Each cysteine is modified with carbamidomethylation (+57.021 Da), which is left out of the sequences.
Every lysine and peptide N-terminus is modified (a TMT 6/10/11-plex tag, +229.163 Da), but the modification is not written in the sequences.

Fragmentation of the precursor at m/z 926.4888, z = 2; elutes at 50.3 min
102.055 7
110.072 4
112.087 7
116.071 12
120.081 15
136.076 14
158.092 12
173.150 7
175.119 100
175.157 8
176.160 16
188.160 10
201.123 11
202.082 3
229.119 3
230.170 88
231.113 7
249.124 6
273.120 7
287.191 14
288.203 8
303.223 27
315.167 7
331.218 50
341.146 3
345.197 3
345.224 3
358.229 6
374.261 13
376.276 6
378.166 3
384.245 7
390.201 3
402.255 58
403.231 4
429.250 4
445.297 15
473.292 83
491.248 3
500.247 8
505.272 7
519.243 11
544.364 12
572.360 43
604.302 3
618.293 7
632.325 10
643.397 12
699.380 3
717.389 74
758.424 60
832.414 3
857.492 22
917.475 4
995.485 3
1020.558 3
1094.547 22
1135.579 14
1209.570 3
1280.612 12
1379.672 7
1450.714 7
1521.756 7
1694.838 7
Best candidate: TAAVADVYDISNIDR
ID confidence: 0.99
Modified residues: only the fixed ones
Elemental formula: C77[13C]4H131N20[15N]O28
Calculated monoisotopic mass: 1850.9577 Da
Mass error: +2.9 ppm
Cleavages seen: 12 of 14
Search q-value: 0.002
Protein match: Creatine kinase S-type, mitochondrial (Ckmt2, Q6P8J7)
Residues: 361-375
Residues whose order the peaks leave open: S11-N12, I13-D14
Assigned peaks: y1 +R 175.12, y3 +ID 403.23, y5 +SN 604.30, y6 +I 717.39, y7 +D 832.41, y8 +Y 995.49, y9 +V 1094.55, y10 +D 1209.57, y11 +A 1280.61, y12 +V 1379.67, y13 +A 1450.71, y14 +A 1521.76, b1 +T 331.22, b2 +A 402.26, b3 +A 473.29, b4 +V 572.36, b5 +A 643.40, b6 +D 758.42, b7 +V 857.49, b8 +Y 1020.56, b9 +D 1135.58, y1-17 158.09, y2-17 273.12, y4-17 500.25, y6-18 699.38, b2-18 384.25, a1 303.22, a2 374.26, a3 445.30, a4 544.36, p-18^2 917.48, int. IS 201.12, int. SN 202.08, int. DI 229.12, int. ISN 315.17, int. DVY 378.17, int. VYDI 491.25, immonium R-17 112.09, immonium Y 136.08, intact tag 230.17

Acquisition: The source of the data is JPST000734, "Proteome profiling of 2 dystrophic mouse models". The sample material stems from Mus musculus. Experimental condition: strain: C57BL/6 background; material: tibialis anterior muscle; health: mixed: healthy and Duchenne muscular dystrophy models; multiplexed genotypes: wild type, mdx, mdx52 (3 mice each); fraction: IEF fraction 11. Digestion was done with trypsin. Which instrument and fragmentation? Q Exactive and HCD.